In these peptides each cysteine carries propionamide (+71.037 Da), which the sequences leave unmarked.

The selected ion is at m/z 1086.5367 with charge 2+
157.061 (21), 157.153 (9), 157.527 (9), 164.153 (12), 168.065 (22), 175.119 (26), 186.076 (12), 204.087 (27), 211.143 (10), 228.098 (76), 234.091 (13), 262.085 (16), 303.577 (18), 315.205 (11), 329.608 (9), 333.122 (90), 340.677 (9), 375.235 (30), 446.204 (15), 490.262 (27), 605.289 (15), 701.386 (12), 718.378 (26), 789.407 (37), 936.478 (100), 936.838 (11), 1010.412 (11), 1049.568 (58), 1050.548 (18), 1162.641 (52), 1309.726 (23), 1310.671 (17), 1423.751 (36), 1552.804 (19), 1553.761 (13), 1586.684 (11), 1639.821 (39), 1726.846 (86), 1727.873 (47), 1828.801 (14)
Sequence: SCAISSENFLIFALDDSLR
Chance of being right: 0.99
Lower-ranked matches: none
Elemental formula: C95H150N24O32S
Calculated monoisotopic mass: 2171.0569 Da
Intensity explained: 65%
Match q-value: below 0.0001
Ion assignments:
157.061 21 unassigned
157.153 9 unassigned
157.527 9 unassigned
164.153 12 unassigned
168.065 22 unassigned
175.119 26 y1
186.076 12 unassigned
204.087 27 unassigned
211.143 10 unassigned
228.098 76 unassigned
234.091 13 a2
262.085 16 b2
303.577 18 unassigned
315.205 11 unassigned
329.608 9 unassigned
333.122 90 b3
340.677 9 unassigned
375.235 30 y3
446.204 15 b4
490.262 27 y4
605.289 15 y5
701.386 12 unassigned
718.378 26 y6
789.407 37 y7
936.478 100 y8
936.838 11 unassigned
1010.412 11 b9
1049.568 58 y9
1050.548 18 unassigned
1162.641 52 y10
1309.726 23 y11
1310.671 17 unassigned
1423.751 36 y12
1552.804 19 y13
1553.761 13 unassigned
1586.684 11 unassigned
1639.821 39 y14
1726.846 86 y15
1727.873 47 unassigned
1828.801 14 unassigned

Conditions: The sample is from Bos taurus. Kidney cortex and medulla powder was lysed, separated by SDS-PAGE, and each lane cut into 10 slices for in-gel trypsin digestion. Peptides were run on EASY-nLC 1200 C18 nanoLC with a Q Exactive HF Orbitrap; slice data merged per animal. Sample conditions: strain: German Holstein; material: kidney cortex and medulla; medium: total mixed ration, 15% crude protein. Peptides were produced with trypsin as the protease. Spectra from Q Exactive HF.